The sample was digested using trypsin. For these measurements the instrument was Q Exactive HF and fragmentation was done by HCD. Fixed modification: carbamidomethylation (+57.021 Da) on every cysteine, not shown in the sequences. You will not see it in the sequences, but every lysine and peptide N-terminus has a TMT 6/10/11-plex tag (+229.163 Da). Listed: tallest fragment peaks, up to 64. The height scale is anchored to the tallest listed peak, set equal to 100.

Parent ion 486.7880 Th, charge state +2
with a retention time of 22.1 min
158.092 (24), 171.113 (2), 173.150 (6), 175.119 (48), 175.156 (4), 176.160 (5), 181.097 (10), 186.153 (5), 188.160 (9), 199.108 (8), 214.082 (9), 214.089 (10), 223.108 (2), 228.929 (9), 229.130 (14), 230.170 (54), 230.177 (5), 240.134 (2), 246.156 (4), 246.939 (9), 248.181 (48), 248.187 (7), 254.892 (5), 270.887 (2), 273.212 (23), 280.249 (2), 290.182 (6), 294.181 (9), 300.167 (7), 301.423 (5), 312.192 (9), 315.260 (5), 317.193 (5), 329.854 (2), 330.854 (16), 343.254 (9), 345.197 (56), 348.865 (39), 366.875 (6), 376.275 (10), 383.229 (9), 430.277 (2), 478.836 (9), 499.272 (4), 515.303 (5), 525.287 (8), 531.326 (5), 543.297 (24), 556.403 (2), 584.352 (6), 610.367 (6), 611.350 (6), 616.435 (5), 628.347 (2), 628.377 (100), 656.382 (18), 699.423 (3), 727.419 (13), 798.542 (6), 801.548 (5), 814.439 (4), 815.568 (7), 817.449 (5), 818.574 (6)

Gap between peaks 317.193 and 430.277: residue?
The step is 113.084; leucine or isoleucine (L/I) has residue mass 113.084 and matches it.

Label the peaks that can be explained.
y1 175.119, y2 246.156, y3 317.193, y4 430.277, y5 531.326, y6 628.377, b1 345.197, b3 543.297, b4 656.382, b5 727.419, y1-NH3 158.092, y2-NH3 229.130, y3-NH3 300.167, y6-H2O 610.367, y6-NH3 611.350, b3-H2O 525.287, a3 515.303, a5 699.423, int(PT-CO) 171.113, int(PT-H2O) 181.097, int(PT) 199.108, int(PTL-H2O) 294.181, int(PTL) 312.192, int(PTLA) 383.229, tag ion 230.170

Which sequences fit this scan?
DPTLAAR, 99%